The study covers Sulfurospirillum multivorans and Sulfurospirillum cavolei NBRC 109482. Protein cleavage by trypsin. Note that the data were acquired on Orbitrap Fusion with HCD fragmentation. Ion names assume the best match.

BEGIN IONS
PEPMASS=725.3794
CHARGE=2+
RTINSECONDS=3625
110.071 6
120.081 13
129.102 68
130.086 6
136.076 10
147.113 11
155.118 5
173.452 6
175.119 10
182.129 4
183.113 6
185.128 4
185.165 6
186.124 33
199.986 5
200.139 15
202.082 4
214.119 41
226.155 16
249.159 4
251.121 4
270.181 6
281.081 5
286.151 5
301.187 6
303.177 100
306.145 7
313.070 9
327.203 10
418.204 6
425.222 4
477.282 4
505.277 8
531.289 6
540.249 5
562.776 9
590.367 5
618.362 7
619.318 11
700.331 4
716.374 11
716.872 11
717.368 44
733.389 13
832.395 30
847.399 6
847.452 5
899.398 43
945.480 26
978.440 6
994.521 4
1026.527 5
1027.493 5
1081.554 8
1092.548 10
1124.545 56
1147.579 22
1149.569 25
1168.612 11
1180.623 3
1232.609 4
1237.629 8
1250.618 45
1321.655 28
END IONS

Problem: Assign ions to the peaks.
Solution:
  175.119 y1
  303.177 y2
  418.204 y3
  531.289 y4
  717.368 y5
  832.395 y6
  945.480 y7
  1092.548 y8
  1149.569 y9
  1250.618 y10
  1321.655 y11
  200.139 b2
  301.187 b3
  505.277 b5
  618.362 b6
  733.389 b7
  1147.579 b10
  286.151 y2-NH3
  1232.609 y10-H2O
  182.129 b2-H2O
  183.113 b2-NH3
  477.282 a5
  590.367 a6
  716.374 precursor-H2O 2+
  716.872 precursor-NH3 2+
  306.145 TGF internal
  120.081 imm. F

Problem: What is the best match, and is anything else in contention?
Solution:
1) KATGFIDWLDQR 0.99

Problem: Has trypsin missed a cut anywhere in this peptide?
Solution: Uncut after K1; total 1.

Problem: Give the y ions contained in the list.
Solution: y1, y2, y3, y4, y5, y6, y7, y8, y9, y10 and y11.

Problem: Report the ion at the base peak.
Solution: m/z 303.177 is y2: the last 2 residues (QR), charge 1+.